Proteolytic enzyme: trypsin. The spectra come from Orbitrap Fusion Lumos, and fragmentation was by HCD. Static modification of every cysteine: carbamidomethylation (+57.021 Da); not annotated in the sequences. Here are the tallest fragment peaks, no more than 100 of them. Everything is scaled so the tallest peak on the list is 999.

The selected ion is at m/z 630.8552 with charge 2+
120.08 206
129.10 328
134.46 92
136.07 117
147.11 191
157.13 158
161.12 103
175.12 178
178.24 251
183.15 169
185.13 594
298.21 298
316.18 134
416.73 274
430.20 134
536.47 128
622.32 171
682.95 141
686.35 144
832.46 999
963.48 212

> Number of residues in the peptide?
Peptide length = 11 residues.

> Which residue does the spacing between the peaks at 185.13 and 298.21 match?
gap=113.08; residue=leucine or isoleucine (L/I); residue mass=113.08

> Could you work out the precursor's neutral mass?
1259.696 Da, from (m/z − 1.00728) × 2.

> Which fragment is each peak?
147.11 y1, 622.32 y5, 832.46 y7, 416.73 y7++, 185.13 b2, 298.21 b3, 129.10 y1-H2O, 157.13 a2, 686.35 PLFQAE internal, 120.08 F immonium

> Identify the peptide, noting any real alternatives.
IALMPLFQAEK
Confidence: 99%